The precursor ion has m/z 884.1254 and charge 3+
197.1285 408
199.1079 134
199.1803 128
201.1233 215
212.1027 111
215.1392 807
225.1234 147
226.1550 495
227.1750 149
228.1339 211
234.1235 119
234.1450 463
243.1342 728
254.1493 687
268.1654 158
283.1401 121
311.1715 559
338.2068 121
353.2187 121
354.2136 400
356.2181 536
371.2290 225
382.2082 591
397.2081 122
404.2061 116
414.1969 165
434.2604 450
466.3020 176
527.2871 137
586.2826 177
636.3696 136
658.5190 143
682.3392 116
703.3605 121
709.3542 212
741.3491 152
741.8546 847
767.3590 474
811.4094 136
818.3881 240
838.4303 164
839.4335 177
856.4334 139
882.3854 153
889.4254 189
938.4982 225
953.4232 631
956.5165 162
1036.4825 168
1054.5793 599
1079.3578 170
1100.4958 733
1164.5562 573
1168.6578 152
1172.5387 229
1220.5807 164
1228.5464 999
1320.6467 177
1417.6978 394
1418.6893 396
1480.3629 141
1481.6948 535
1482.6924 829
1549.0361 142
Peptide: ELILNADSVVLPGVGAFADAM[+15.9949]DSLSK via the M+2 peak
Assignment confidence: 0.90
Not ruled out: none
Modified residues: oxidation on M21 | Chemical formula: C116H190N28O40S | Theoretical neutral mass: 2647.3415 Da | Matched intensity: 76% | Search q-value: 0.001 | Source protein: Imidazole glycerol phosphate synthase subunit HisH (hisH, A3DJF5)
Explained peaks: 199.18 LI-CO internal | 201.12 SL internal | 215.14 a2 | 225.12 b2-H2O | 227.18 LI internal | 228.13 LN internal | 234.15 y2 | 243.13 b2 | 254.15 PGV internal | 268.17 LPG internal | 311.17 PGVG internal | 338.21 b3-H2O | 356.22 b3 | 382.21 PGVGA internal | 414.20 LNAD internal | 434.26 y4 | 636.37 b6-H2O | 703.36 y7-CH4SO | 709.35 y15-CH4SO^2+ | 741.35 y15^2+ | 741.85 y15^2+ 13C | 767.36 y7 | 818.39 y8-CH4SO | 838.43 b8-H2O | 839.43 b8-H2O 13C | 856.43 b8 | 882.39 y8 | 889.43 y9-CH4SO | 953.42 y9 | 1054.58 b10 | 1100.50 y10 | 1164.56 y12-CH4SO | 1228.55 y12 | 1320.65 y14-CH4SO | 1417.70 y15-CH4SO | 1418.69 y15-CH4SO 13C | 1481.69 y15 | 1482.69 y15 13C

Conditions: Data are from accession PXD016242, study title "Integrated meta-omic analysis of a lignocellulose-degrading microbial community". Experimental condition: organism: SEM1b microbial consortium (Ruminiclostridium thermocellum, Coprothermobacter proteolyticus, Methanothermobacter thermautotrophicus and others); material: cells from culture; medium: spruce cellulose medium; time: 13 h. Proteins were proteolysed with trypsin. The measurements used Q Exactive as the mass spectrometer and HCD for fragmentation.